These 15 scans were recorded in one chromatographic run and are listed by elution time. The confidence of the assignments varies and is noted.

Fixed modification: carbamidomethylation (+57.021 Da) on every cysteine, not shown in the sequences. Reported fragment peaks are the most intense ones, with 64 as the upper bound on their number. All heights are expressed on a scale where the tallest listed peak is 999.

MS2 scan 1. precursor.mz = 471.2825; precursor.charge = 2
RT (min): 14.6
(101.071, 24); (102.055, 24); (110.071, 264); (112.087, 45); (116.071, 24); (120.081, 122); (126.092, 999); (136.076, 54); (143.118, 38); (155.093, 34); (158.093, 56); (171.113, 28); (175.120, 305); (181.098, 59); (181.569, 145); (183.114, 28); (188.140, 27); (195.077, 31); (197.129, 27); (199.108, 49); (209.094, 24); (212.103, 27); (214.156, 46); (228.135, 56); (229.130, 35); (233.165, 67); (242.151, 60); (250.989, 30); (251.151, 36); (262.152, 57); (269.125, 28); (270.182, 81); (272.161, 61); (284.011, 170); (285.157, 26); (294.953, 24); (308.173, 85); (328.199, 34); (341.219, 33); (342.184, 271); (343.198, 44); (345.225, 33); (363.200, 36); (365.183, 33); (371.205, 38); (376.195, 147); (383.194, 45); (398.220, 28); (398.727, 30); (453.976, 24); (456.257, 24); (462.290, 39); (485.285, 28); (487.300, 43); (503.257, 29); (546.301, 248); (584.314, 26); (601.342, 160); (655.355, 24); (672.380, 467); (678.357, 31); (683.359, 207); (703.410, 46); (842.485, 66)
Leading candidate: VK(+42.01)ANAAK(+42.01)R 90%
Precursor error: +5.3 ppm; Share of listed intensity explained: 45%
Peak identities: [(175.120, "y1"), (345.225, "y2"), (487.300, "y4"), (601.342, "y5"), (672.380, "y6"), (842.485, "y7"), (270.182, "b2"), (341.219, "b3"), (228.135, "b4(2+)"), (158.093, "y1-NH3"), (328.199, "y2-NH3"), (584.314, "y5-NH3"), (655.355, "y6-NH3"), (112.087, "imm R-NH3"), (126.092, "imm K(ac)-NH3"), (143.118, "imm K(ac)")]

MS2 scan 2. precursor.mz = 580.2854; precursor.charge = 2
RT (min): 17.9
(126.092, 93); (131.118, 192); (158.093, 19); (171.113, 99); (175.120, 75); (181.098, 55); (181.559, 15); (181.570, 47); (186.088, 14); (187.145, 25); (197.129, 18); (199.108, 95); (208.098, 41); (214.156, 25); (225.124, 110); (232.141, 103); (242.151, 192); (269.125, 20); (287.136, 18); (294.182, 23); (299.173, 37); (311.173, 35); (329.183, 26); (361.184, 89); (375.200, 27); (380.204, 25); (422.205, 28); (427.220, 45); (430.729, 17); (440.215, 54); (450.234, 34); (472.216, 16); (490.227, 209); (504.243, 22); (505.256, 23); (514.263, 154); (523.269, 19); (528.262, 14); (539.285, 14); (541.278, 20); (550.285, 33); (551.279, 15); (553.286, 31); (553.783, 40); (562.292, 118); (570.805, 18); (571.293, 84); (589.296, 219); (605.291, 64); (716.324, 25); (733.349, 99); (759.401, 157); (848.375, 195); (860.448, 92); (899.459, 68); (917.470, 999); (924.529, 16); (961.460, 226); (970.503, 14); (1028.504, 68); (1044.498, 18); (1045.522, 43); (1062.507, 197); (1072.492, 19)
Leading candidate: PTLDQTEAER 99%
Precursor error: +3.9 ppm; Share of listed intensity explained: 26%
Peak identities: [(175.120, "y1"), (375.200, "y3"), (504.243, "y4"), (605.291, "y5"), (733.349, "y6"), (848.375, "y7"), (961.460, "y8"), (1062.507, "y9"), (199.108, "b2"), (427.220, "b4"), (158.093, "y1-NH3"), (287.136, "y2-NH3"), (716.324, "y6-NH3"), (1044.498, "y9-H2O"), (181.098, "b2-H2O"), (294.182, "b3-H2O"), (171.113, "a2")]

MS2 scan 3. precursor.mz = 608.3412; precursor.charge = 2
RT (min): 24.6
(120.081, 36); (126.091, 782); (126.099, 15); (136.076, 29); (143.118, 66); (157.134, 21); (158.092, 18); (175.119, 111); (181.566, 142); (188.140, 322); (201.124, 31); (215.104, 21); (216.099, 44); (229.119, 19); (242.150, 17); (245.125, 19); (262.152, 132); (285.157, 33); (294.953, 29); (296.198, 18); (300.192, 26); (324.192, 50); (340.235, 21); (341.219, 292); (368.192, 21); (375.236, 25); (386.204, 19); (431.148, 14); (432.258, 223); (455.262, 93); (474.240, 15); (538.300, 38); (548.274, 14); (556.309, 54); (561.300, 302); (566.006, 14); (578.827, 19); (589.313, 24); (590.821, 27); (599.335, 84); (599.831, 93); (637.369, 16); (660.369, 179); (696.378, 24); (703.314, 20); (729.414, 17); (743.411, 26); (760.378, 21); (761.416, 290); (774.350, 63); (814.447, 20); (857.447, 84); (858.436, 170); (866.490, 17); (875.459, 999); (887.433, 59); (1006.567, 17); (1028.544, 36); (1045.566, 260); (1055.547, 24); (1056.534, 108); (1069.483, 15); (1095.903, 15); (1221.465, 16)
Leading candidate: K(+42.01)K(+42.01)NTVEGISR 90%
Precursor error: +4.9 ppm; Share of listed intensity explained: 79%
Peak identities: [(175.119, "y1"), (262.152, "y2"), (375.236, "y3"), (432.258, "y4"), (561.300, "y5"), (660.369, "y6"), (761.416, "y7"), (875.459, "y8"), (1045.566, "y9"), (341.219, "b2"), (455.262, "b3"), (556.309, "b4"), (158.092, "y1-NH3"), (245.125, "y2-NH3"), (743.411, "y7-H2O"), (857.447, "y8-H2O"), (858.436, "y8-NH3"), (1028.544, "y9-NH3"), (324.192, "b2-NH3"), (538.300, "b4-H2O"), (637.369, "b5-H2O"), (143.118, "a1"), (599.335, "precursor-H2O(2+)"), (599.831, "precursor-NH3(2+)"), (201.124, "internal-TV"), (216.099, "internal-NT"), (229.119, "internal-VE"), (285.157, "internal-K(+42.01)N"), (368.192, "internal-K(+42.01)NT-H2O"), (386.204, "internal-K(+42.01)NT"), (126.091, "imm K(ac)-NH3")]

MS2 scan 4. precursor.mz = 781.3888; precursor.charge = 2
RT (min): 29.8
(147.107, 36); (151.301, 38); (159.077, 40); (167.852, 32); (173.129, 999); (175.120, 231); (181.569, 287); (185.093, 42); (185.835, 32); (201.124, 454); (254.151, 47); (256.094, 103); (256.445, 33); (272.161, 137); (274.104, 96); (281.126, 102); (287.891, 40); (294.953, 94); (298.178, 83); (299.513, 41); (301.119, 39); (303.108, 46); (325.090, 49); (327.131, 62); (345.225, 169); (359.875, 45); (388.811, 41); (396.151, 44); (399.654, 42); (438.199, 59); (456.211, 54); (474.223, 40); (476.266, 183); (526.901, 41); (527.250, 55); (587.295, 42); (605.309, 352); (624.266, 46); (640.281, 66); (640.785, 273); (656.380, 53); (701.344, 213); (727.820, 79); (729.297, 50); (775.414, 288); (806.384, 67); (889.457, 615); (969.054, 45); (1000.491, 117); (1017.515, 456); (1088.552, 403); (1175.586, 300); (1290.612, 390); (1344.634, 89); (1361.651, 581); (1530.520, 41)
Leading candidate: SIADSAQNK(+42.01)EMK(+42.01)R 90%
Precursor error: +4.1 ppm; Share of listed intensity explained: 73%
Peak identities: [(175.120, "y1"), (345.225, "y2"), (476.266, "y3"), (605.309, "y4"), (775.414, "y5"), (889.457, "y6"), (1017.515, "y7"), (1088.552, "y8"), (1175.586, "y9"), (1290.612, "y10"), (1361.651, "y11"), (201.124, "b2"), (272.161, "b3"), (474.223, "b5"), (587.295, "y4-H2O"), (1000.491, "y7-NH3"), (1344.634, "y11-NH3"), (254.151, "b3-H2O"), (456.211, "b5-H2O"), (527.250, "b6-H2O"), (173.129, "a2"), (159.077, "internal-SA"), (256.094, "internal-ADS-H2O"), (274.104, "internal-ADS")]

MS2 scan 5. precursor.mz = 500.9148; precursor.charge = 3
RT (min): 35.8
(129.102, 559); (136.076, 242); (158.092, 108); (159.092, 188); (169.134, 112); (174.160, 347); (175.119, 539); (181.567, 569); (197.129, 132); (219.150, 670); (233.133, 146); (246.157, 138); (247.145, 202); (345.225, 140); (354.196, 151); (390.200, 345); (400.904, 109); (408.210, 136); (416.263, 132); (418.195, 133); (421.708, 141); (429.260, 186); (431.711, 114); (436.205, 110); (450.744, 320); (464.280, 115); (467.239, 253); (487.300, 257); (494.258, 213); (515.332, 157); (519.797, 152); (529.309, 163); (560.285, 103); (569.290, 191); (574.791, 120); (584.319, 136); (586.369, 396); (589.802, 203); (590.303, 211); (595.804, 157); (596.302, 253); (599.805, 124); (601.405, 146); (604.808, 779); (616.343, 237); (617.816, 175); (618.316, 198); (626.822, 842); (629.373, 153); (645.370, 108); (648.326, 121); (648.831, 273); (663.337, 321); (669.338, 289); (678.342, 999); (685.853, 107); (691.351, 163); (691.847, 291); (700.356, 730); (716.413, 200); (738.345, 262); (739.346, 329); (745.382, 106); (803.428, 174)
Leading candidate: WK(+42.01)HDFEEAK(+42.01)AR 70% / something unlisted 30%
Peak identities: [(175.119, "y1"), (246.157, "y2"), (416.263, "y3"), (487.300, "y4"), (616.343, "y5"), (745.382, "y6"), (158.092, "y1-NH3"), (159.092, "imm W")]

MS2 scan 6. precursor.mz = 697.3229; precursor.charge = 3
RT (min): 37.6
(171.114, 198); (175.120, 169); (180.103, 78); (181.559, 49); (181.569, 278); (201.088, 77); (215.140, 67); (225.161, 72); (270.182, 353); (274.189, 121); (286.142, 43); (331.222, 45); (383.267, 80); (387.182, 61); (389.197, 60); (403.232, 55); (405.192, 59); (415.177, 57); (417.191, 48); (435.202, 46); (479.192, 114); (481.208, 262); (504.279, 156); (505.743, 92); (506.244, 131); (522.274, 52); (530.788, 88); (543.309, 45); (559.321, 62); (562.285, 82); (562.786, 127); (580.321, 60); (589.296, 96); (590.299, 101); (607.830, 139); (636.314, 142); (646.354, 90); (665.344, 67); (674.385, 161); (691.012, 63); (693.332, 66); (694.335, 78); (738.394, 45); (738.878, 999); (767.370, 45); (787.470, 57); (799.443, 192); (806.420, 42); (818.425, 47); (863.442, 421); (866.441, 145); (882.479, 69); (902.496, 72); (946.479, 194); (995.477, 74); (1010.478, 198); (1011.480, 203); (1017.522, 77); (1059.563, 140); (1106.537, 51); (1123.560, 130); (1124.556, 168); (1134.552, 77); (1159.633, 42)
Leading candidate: VDK(+42.01)DEQDNSDDLK(+42.01)TEVR 40% / something unlisted 60%
Peak identities: [(175.120, "y1"), (274.189, "y2"), (403.232, "y3"), (504.279, "y4"), (674.385, "y5"), (787.470, "y6"), (902.496, "y7"), (1017.522, "y8")]

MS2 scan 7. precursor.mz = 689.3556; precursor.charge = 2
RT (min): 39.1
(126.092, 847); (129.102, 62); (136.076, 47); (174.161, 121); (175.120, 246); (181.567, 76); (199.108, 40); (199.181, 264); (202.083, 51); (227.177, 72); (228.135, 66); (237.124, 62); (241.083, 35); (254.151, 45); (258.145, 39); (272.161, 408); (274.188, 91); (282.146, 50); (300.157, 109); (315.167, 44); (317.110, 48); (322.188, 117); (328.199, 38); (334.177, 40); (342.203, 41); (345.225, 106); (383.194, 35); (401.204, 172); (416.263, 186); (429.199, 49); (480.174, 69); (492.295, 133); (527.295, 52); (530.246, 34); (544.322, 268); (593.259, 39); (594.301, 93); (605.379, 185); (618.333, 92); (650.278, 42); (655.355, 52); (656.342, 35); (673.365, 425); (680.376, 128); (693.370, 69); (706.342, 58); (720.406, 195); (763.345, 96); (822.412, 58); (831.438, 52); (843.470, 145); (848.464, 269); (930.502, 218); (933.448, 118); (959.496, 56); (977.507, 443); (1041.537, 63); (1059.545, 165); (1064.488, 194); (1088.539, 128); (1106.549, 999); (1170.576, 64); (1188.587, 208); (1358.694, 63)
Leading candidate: TK(+42.01)EEQDLK(+42.01)FR 90%
Precursor error: +2.2 ppm; Share of listed intensity explained: 50%
Peak identities: [(175.120, "y1"), (322.188, "y2"), (492.295, "y3"), (605.379, "y4"), (720.406, "y5"), (848.464, "y6"), (977.507, "y7"), (1106.549, "y8"), (272.161, "b2"), (401.204, "b3"), (530.246, "b4"), (831.438, "y6-NH3"), (959.496, "y7-H2O"), (1088.539, "y8-H2O"), (254.151, "b2-H2O"), (383.194, "b3-H2O"), (429.199, "internal-K(+42.01)EE"), (126.092, "imm K(ac)-NH3")]

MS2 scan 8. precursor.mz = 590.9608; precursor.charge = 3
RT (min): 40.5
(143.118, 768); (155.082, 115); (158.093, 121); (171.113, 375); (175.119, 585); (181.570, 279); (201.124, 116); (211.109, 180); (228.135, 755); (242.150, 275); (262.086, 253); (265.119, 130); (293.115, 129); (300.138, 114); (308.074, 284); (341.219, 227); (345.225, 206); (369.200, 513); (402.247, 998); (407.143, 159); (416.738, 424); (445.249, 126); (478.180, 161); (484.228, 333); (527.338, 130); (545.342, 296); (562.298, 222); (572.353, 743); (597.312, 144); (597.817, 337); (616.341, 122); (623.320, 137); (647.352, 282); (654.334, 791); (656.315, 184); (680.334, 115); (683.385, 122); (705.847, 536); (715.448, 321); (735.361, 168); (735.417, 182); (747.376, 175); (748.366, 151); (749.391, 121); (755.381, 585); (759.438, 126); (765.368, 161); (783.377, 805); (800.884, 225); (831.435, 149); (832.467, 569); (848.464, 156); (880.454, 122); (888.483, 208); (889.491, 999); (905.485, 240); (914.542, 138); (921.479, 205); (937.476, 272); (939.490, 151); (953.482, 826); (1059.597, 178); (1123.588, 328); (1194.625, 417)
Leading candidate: AVM(+15.99)CVAK(+42.01)K(+42.01)EGLDGHR 90%
Precursor error: +3.0 ppm; Share of listed intensity explained: 40%
Peak identities: [(175.119, "y1"), (369.200, "y3"), (484.228, "y4"), (597.312, "y5"), (654.334, "y6"), (783.377, "y7"), (953.482, "y8"), (1123.588, "y9"), (562.298, "y9(2+)"), (1194.625, "y10"), (597.817, "y10(2+)"), (647.352, "y11(2+)"), (800.884, "y13(2+)"), (171.113, "b2"), (478.180, "b4"), (158.093, "y1-NH3"), (765.368, "y7-H2O"), (300.138, "b3-H2O"), (143.118, "a2"), (341.219, "internal-VAK(+42.01)"), (407.143, "internal-VM(+15.99)C")]

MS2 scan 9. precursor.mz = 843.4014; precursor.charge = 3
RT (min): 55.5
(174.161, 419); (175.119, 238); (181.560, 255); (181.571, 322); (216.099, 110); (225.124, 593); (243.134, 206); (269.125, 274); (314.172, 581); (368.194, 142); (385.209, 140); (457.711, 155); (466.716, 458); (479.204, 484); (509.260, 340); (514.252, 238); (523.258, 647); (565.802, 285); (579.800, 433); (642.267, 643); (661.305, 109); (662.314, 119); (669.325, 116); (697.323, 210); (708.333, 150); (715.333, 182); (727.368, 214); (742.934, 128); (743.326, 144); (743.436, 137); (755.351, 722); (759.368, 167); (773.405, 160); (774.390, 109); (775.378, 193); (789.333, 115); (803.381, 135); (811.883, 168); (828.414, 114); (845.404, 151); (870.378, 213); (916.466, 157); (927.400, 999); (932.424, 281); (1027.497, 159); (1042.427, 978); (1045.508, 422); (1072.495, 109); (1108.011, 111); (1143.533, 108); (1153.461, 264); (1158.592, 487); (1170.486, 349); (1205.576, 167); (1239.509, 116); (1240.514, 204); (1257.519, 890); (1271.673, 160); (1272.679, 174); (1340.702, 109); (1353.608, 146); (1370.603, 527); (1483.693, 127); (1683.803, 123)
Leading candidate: (+42.01)-SIAAGEHHSLILSQDGDLYSCGR 90%
Precursor error: +2.5 ppm; Share of listed intensity explained: 70%
Peak identities: [(175.119, "y1"), (479.204, "y4"), (642.267, "y5"), (755.351, "y6"), (870.378, "y7"), (927.400, "y8"), (1042.427, "y9"), (1170.486, "y10"), (1257.519, "y11"), (1370.603, "y12"), (1483.693, "y13"), (1683.803, "y15"), (1072.495, "y19(2+)"), (1108.011, "y20(2+)"), (1143.533, "y21(2+)"), (243.134, "b2"), (314.172, "b3"), (385.209, "b4"), (708.333, "b7"), (932.424, "b9"), (466.716, "b9(2+)"), (1045.508, "b10"), (523.258, "b10(2+)"), (1158.592, "b11"), (579.800, "b11(2+)"), (1271.673, "b12"), (1153.461, "y10-NH3"), (1239.509, "y11-H2O"), (225.124, "b2-H2O"), (457.711, "b9-H2O(2+)"), (1027.497, "b10-H2O"), (514.252, "b10-H2O(2+)"), (1340.702, "b13-H2O"), (216.099, "internal-SQ"), (1272.679, "b12 isotope")]

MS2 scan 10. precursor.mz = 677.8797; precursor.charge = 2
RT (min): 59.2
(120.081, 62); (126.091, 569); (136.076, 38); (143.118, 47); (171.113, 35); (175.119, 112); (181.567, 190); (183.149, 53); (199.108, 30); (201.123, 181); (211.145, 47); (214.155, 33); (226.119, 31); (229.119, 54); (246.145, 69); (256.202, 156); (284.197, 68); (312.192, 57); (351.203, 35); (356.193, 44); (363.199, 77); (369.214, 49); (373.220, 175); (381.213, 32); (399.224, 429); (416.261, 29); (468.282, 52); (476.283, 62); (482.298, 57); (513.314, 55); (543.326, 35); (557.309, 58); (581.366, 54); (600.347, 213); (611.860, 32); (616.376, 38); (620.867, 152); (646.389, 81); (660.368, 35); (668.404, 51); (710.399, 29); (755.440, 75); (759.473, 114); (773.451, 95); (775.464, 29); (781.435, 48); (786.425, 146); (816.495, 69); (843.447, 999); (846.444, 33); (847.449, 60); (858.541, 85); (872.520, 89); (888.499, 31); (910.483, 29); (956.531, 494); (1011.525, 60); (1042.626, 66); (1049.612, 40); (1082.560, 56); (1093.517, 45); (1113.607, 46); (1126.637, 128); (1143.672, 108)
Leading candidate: DIK(+42.01)IGWGK(+42.01)PTR 90%
Precursor error: +3.2 ppm; Share of listed intensity explained: 61%
Peak identities: [(175.119, "y1"), (373.220, "y3"), (543.326, "y4"), (600.347, "y5"), (786.425, "y6"), (843.447, "y7"), (956.531, "y8"), (1126.637, "y9"), (229.119, "b2"), (399.224, "b3"), (356.193, "y3-NH3"), (381.213, "b3-H2O"), (201.123, "a2"), (171.113, "internal-IG"), (199.108, "internal-PT"), (256.202, "internal-IK(+42.01)-CO"), (284.197, "internal-IK(+42.01)"), (351.203, "internal-K(+42.01)PT-H2O"), (369.214, "internal-K(+42.01)PT"), (126.091, "imm K(ac)-NH3"), (143.118, "imm K(ac)")]

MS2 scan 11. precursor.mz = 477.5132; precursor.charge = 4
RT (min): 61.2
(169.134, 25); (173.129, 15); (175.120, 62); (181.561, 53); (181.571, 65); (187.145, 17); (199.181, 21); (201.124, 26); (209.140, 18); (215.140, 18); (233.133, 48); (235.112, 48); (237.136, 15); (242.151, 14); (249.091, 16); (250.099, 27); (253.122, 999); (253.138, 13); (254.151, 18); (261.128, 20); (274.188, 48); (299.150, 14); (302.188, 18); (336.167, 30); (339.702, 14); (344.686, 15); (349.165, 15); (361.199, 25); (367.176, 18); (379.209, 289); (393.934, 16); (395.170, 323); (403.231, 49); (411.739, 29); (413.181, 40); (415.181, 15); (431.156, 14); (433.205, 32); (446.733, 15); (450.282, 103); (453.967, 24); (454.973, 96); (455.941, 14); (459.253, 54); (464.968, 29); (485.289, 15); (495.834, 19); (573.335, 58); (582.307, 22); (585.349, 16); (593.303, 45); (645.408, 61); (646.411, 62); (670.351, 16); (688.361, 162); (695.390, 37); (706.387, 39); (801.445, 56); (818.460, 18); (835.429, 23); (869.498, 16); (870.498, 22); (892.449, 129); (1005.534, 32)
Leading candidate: K(+42.01)AHVDLEGLTLDK(+42.01)EVR 90%
Precursor error: +4.0 ppm; Share of listed intensity explained: 30%
Peak identities: [(175.120, "y1"), (274.188, "y2"), (403.231, "y3"), (573.335, "y4"), (688.361, "y5"), (344.686, "y5(2+)"), (801.445, "y6"), (242.151, "b2"), (379.209, "b3"), (593.303, "b5"), (706.387, "b6"), (835.429, "b7"), (892.449, "b8"), (446.733, "b8(2+)"), (1005.534, "b9"), (670.351, "y5-H2O"), (336.167, "y5-NH3(2+)"), (361.199, "b3-H2O"), (415.181, "internal-DK(+42.01)E")]

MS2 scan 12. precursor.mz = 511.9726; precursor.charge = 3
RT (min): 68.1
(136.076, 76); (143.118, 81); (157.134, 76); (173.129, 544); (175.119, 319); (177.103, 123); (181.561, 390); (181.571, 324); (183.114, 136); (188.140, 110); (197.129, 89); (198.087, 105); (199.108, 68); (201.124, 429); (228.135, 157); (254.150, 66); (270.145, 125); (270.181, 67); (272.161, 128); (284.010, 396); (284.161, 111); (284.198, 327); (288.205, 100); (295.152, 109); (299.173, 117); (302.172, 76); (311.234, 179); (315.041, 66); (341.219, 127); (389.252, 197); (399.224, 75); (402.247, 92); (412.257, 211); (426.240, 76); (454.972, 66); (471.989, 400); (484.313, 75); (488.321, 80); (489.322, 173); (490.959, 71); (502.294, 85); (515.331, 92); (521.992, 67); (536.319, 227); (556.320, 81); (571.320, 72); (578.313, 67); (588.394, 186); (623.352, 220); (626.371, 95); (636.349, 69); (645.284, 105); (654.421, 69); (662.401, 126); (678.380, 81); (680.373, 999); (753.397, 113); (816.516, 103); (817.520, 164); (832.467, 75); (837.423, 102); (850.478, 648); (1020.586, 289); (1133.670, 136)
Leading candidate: VTSLLK(+42.01)K(+42.01)GSFTIR 90%
Precursor error: +2.2 ppm; Share of listed intensity explained: 50%
Peak identities: [(175.119, "y1"), (288.205, "y2"), (389.252, "y3"), (536.319, "y4"), (623.352, "y5"), (680.373, "y6"), (850.478, "y7"), (1020.586, "y8"), (1133.670, "y9"), (201.124, "b2"), (832.467, "y7-H2O"), (183.114, "b2-H2O"), (270.145, "b3-H2O"), (173.129, "a2"), (228.135, "internal-K(+42.01)G"), (284.161, "internal-TSL-H2O"), (284.198, "internal-LK(+42.01)"), (302.172, "internal-TSL"), (341.219, "internal-K(+42.01)K(+42.01)"), (484.313, "internal-SLLK(+42.01)"), (143.118, "imm K(ac)")]

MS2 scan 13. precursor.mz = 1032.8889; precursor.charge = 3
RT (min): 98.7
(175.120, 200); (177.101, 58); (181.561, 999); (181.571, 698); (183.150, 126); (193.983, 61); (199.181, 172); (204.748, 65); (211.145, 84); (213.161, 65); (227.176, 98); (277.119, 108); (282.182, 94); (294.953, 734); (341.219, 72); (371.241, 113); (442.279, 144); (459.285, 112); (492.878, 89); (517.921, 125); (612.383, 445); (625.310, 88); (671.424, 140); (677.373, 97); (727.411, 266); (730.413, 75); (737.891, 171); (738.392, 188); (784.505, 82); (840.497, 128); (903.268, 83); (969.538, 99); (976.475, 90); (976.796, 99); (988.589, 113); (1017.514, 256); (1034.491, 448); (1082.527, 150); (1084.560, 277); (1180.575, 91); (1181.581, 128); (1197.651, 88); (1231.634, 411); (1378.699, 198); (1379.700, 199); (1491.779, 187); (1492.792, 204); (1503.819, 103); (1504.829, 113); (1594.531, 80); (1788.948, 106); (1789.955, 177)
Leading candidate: LLFEEAK(+42.01)K(+42.01)HQPSIIFFDEIDGLAPVR 90%
Precursor error: +3.8 ppm; Share of listed intensity explained: 41%
Peak identities: [(175.120, "y1"), (371.241, "y3"), (442.279, "y4"), (612.383, "y6"), (727.411, "y7"), (840.497, "y8"), (969.538, "y9"), (1084.560, "y10"), (1231.634, "y11"), (1378.699, "y12"), (1491.779, "y13"), (1788.948, "y16"), (1197.651, "y20(2+)"), (227.176, "b2"), (1492.792, "b12"), (737.891, "b12-H2O(2+)"), (199.181, "a2"), (282.182, "internal-LAP"), (738.392, "b12-H2O(2+) isotope"), (1379.700, "y12 isotope"), (1789.955, "y16 isotope")]

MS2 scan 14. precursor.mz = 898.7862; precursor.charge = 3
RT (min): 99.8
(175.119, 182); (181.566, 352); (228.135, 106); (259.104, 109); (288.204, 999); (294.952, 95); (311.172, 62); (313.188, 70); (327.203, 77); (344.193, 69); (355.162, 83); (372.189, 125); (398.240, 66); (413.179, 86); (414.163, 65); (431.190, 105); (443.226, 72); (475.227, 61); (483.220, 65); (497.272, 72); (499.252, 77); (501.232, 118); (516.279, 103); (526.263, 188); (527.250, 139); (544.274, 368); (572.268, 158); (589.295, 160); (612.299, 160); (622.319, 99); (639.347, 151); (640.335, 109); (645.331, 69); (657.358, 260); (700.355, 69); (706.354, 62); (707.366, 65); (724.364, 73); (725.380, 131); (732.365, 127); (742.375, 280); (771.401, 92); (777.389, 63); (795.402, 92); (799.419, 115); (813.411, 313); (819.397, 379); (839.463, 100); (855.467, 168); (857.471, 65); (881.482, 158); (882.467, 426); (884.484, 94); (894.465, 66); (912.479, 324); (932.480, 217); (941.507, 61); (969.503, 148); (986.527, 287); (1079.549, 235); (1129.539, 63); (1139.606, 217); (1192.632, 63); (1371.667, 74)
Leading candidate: LDAETK(+42.01)VSENLEMLFLSSK(+42.01)NADR 85% / something unlisted 15%
Precursor error: +5.5 ppm; Share of listed intensity explained: 17%
Peak identities: [(175.119, "y1"), (475.227, "y4"), (645.331, "y5"), (732.365, "y6"), (819.397, "y7"), (932.480, "y8"), (1079.549, "y9"), (1192.632, "y10"), (700.355, "b6"), (799.419, "b7"), (1129.539, "b10"), (1371.667, "b12")]

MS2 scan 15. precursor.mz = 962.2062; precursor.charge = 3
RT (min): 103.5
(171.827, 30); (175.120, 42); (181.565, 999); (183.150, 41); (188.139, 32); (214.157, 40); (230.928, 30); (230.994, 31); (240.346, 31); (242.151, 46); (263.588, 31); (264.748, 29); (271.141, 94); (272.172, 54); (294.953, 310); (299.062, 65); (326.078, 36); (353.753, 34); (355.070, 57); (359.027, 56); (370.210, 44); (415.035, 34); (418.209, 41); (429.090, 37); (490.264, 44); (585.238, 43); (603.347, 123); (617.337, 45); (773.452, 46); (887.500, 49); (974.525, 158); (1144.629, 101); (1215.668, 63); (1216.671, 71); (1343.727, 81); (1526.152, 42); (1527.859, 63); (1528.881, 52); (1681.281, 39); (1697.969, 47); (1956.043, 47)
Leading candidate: AAQLGSSFIAQLK(+42.01)ALQAK(+42.01)SNGIISEVR 35% / something unlisted 65%
Peak identities: [(175.120, "y1"), (490.264, "y4"), (603.347, "y5"), (773.452, "y7"), (887.500, "y8"), (974.525, "y9"), (1144.629, "y10"), (1215.668, "y11"), (1343.727, "y12"), (1527.859, "y14"), (1697.969, "y15"), (271.141, "b3"), (370.210, "internal-QAK(+42.01)"), (1216.671, "y11 isotope")]

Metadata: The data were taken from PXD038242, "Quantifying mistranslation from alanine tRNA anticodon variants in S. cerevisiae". The analysed material came from Saccharomyces cerevisiae. Recorded for this sample: material: cells; medium: medium lacking leucine and uracil. Protein digestion was performed with trypsin. MS2 spectra: HCD, acquired on Orbitrap Eclipse.